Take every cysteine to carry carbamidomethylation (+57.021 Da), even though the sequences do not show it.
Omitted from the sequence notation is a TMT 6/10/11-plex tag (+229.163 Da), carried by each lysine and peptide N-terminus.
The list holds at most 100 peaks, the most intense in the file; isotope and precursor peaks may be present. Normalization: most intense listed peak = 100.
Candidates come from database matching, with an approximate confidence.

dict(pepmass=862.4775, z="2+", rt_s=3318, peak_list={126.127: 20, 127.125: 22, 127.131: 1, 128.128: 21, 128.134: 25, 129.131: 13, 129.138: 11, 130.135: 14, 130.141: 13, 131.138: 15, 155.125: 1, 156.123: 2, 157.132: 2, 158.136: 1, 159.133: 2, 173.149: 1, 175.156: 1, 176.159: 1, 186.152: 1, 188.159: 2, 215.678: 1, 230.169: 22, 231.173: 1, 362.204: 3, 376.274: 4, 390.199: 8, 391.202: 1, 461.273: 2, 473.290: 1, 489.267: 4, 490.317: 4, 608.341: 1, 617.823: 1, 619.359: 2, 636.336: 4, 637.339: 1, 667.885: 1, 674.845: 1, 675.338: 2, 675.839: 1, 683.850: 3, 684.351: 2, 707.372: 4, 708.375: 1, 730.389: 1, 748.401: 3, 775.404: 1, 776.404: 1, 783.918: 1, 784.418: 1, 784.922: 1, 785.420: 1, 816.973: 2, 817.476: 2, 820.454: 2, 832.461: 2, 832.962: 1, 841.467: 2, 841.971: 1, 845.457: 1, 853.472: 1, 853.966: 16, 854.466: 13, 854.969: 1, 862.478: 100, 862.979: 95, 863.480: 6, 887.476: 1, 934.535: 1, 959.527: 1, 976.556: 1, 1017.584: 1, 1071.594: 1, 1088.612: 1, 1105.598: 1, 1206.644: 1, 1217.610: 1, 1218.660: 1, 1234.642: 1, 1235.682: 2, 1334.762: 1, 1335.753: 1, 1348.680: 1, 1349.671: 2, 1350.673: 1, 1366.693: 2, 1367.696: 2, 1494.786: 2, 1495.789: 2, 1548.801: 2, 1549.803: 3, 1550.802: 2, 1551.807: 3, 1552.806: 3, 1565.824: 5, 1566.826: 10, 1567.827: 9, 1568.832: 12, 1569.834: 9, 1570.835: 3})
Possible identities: {"CVFALREENK": "99%"}
Mods: only the fixed ones; Bonds covered: 9 of 9; From protein: Acetyl-CoA carboxylase 1 (Acaca, Q5SWU9); Species: Mus musculus; Observed mass: 1722.940 Da
Identified fragments:
ion	m/z
reporter ion	126.13
reporter ion	127.13
reporter ion	127.13
reporter ion	128.13
reporter ion	128.13
reporter ion	129.13
reporter ion	129.14
reporter ion	130.14
reporter ion	130.14
reporter ion	131.14
tag ion	230.17
tag ion iso1	231.17
a1	362.20
y1	376.27
b1	390.20
b1 iso1	391.20
a2	461.27
y2-NH3	473.29
b2	489.27
y2	490.32
a3	608.34
b8²⁺	617.82
y3	619.36
b3	636.34
b3 iso1	637.34
y9²⁺	667.89
b9²⁺	674.85
b4	707.37
b4 iso1	708.38
y4-H2O	730.39
y4	748.40
b5	820.45
precursor-H2O²⁺	853.47
precursor-NH3²⁺	853.97
precursor-NH3²⁺ iso1	854.47
precursor-NH3²⁺ iso2	854.97
precursor²⁺	862.48
precursor²⁺ iso1	862.98
precursor²⁺ iso2	863.48
y5-NH3	887.48
b6-NH3	959.53
b6	976.56
y6	1017.58
y7-NH3	1071.59
y7	1088.61
b7	1105.60
a8	1206.64
b8-NH3	1217.61
y8-NH3	1218.66
b8	1234.64
y8	1235.68
y9	1334.76
b9	1348.68

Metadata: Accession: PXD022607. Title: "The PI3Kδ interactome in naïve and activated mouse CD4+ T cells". Sample from Mus musculus. Recorded for this sample: material: CD4+ T cell blasts; extract: streptavidin affinity purification; mixed: p110δ-AviTag vs control pull-down, unstimulated vs TCR-stimulated. Digestion of the proteins employed trypsin. For these measurements the instrument was Q Exactive Plus and fragmentation was done by HCD.